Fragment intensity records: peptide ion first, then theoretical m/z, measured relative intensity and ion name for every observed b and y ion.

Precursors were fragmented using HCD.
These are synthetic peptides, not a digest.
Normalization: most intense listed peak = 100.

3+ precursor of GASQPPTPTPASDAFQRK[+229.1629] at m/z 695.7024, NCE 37
129.066/24.0 b2
216.098/34.0 b3
344.156/4.0 b4
376.276/50.0 y1
439.774/48.0 y5²⁺
540.804/8.0 y7²⁺
576.322/6.0 y8²⁺
624.849/88.0 y9²⁺
675.372/77.0 y10²⁺
723.899/100.0 y11²⁺
774.423/28.0 y12²⁺
822.949/32.0 y13²⁺
871.475/39.0 y14²⁺
878.541/19.0 y5
934.463/11.0 b10
935.505/5.0 y15²⁺
1080.600/5.0 y7
1151.637/7.0 y8
1248.690/28.0 y9
1446.790/13.0 y11

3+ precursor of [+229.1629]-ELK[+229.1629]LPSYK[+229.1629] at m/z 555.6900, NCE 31
359.213/15.0 b1
362.216/8.0 y4²⁺
376.276/10.0 y1
415.281/35.0 b3²⁺
471.823/100.0 b4²⁺
520.349/5.0 b5²⁺
539.339/11.0 y2
563.865/11.0 b6²⁺
597.387/9.0 y6²⁺
626.371/11.0 y3
645.397/7.0 b7²⁺
653.929/20.0 y7²⁺
723.424/78.0 y4
829.555/4.0 b3
836.508/12.0 y5
942.639/6.0 b4

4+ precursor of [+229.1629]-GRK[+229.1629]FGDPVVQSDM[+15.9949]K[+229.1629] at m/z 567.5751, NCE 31
262.159/5.4 y2²⁺
319.673/5.4 y3²⁺
363.189/5.4 y4²⁺
373.894/100.0 b6³⁺
376.276/29.7 y1
439.268/24.3 b8³⁺
472.291/35.1 b9³⁺
476.752/2.7 y6²⁺
514.977/56.7 b10³⁺
523.311/18.9 y2
543.987/13.5 b11³⁺
560.337/54.1 b6²⁺
582.330/21.6 b12³⁺
631.342/2.7 b13³⁺
638.338/13.5 y3
658.398/29.7 b8²⁺
707.932/27.0 b9²⁺
725.370/24.3 y4
771.961/13.5 b10²⁺
853.429/8.1 y5
1148.618/2.7 y8

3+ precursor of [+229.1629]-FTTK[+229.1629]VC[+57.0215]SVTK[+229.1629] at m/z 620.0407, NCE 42
376.276/100.0 y1
377.239/47.0 b1
468.800/35.0 b4²⁺
477.323/65.0 y2
478.286/23.0 b2
518.334/11.0 b5²⁺
576.392/16.0 y3
579.334/16.0 b3
598.349/22.0 b6²⁺
640.394/8.0 y7²⁺
641.865/30.0 b7²⁺
663.424/31.0 y4
690.918/11.0 y8²⁺
691.399/13.0 b8²⁺
741.442/22.0 y9²⁺
741.923/16.0 b9²⁺
823.455/40.0 y5
922.523/22.0 y6
936.592/3.0 b4
1195.691/3.0 b6
1282.723/3.0 b7

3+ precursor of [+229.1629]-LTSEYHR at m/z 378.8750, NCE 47
156.593/16.0 y2²⁺
175.119/100.0 y1
312.178/33.0 y2
343.254/93.0 b1
444.302/24.0 b2
475.241/11.0 y3
531.334/6.0 b3
604.284/1.0 y4

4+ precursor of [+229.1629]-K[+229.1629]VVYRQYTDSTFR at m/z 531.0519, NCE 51
175.119/100.0 y1
294.218/32.1 b1²⁺
322.187/15.4 y2
343.752/52.6 b2²⁺
368.915/5.1 b5³⁺
393.286/52.6 b3²⁺
411.601/1.3 b6³⁺
423.235/7.7 y3
474.818/15.4 b4²⁺
510.267/51.3 y4
512.260/2.6 y12³⁺
537.980/9.0 b9³⁺
552.868/12.8 b5²⁺
587.428/7.7 b1
625.294/10.3 y5
686.497/3.8 b2
726.342/7.7 y6
785.565/2.6 b3
806.467/1.3 b9²⁺
889.405/3.8 y7
948.628/2.6 b4
1017.464/2.6 y8

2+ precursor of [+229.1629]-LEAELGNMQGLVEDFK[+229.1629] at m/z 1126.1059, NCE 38
343.254/30.0 b1
376.276/51.0 y1
472.297/72.0 b2
523.344/100.0 y2
543.334/43.0 b3
638.371/27.0 y3
672.377/85.0 b4
767.414/37.0 y4
785.461/38.0 b5
842.482/24.0 b6
866.482/18.0 y5
956.525/46.0 b7
1036.588/26.0 y7
1164.646/13.0 y8
1215.624/13.0 b9
1272.646/22.0 b10
1295.687/11.0 y9
1466.751/13.0 y11

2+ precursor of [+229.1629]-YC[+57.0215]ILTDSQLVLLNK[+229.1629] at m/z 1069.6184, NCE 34
376.276/76.0 y1
393.234/60.0 b1
490.319/100.0 y2
553.264/77.0 b2
603.403/78.0 y3
666.348/73.0 b3
716.487/90.0 y4
779.432/76.0 b4
815.555/39.0 y5
880.480/31.0 b5
928.639/24.0 y6
995.507/86.0 b6
1056.698/11.0 y7
1082.539/13.0 b7
1143.730/51.0 y8
1210.598/26.0 b8
1258.757/16.0 y9
1323.682/24.0 b9
1359.804/25.0 y10
1422.750/26.0 b10
1472.889/17.0 y11
1535.834/13.0 b11
1585.973/5.0 y12
1648.918/6.0 b12
1746.003/5.0 y13
1762.961/2.0 b13

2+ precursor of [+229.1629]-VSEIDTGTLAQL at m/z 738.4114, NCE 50
132.102/12.0 y1
260.160/1.0 y2
329.239/39.0 b1
416.271/27.0 b2
545.313/100.0 b3
658.397/25.0 b4
773.424/60.0 b5
874.472/8.0 b6
931.493/11.0 b7
1032.541/2.0 b8

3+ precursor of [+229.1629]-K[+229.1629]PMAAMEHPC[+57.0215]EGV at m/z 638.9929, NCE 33
294.218/14.0 b1²⁺
408.264/3.0 b3²⁺
443.783/4.0 b4²⁺
464.181/6.0 y4
479.301/9.0 b5²⁺
544.822/18.0 b6²⁺
561.234/48.0 y5
587.428/11.0 b1
609.343/100.0 b7²⁺
677.872/72.0 b8²⁺
698.293/1.0 y6
815.521/1.0 b3
886.558/2.0 b4
957.596/3.0 b5
1088.636/3.0 b6
1217.679/20.0 b7
1328.543/3.0 y12

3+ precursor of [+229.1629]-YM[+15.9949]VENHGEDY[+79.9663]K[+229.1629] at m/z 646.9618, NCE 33
367.670/8.0 y3²⁺
376.276/22.0 y1
393.234/9.0 b1
460.702/15.0 y5²⁺
510.245/37.0 b6²⁺
529.231/67.0 y6²⁺
538.755/33.0 b7²⁺
540.269/13.0 b2
586.253/30.0 y7²⁺
603.277/29.0 b8²⁺
619.305/64.0 y2
639.337/13.0 b3
650.774/4.0 y8²⁺
660.790/24.0 b9²⁺
700.308/4.0 y9²⁺
734.332/56.0 y3
768.380/34.0 b4
773.826/4.0 y10²⁺
863.375/15.0 y4
882.423/45.0 b5
920.396/100.0 y5

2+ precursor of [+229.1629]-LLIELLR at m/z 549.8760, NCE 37
175.119/84.0 y1
288.203/4.0 y2
343.254/31.0 b1
401.287/27.0 y3
456.338/32.0 b2
530.330/8.0 y4
569.422/30.0 b3
643.414/15.0 y5
698.465/100.0 b4
756.498/37.0 y6
811.549/63.0 b5
924.633/18.0 b6

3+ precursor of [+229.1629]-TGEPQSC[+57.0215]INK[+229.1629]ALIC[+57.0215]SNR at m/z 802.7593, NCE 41
175.119/37.0 y1
289.162/7.0 y2
331.218/23.0 b1
376.194/10.0 y3
388.239/22.0 b2
517.282/100.0 b3
536.225/23.0 y4
595.847/4.0 y8²⁺
614.335/6.0 b4
649.309/14.0 y5
652.869/6.0 y9²⁺
709.411/6.0 y10²⁺
742.393/14.0 b5
762.393/12.0 y6
787.424/15.0 b10²⁺
789.426/4.0 y11²⁺
822.943/16.0 b11²⁺
829.425/10.0 b6
832.942/5.0 y12²⁺
833.430/20.0 y7
879.485/6.0 b12²⁺
896.972/3.0 y13²⁺
945.498/19.0 y14²⁺
989.456/6.0 b7
1038.530/3.0 y16²⁺
1102.540/4.0 b8
1216.583/4.0 b9
1304.731/3.0 y9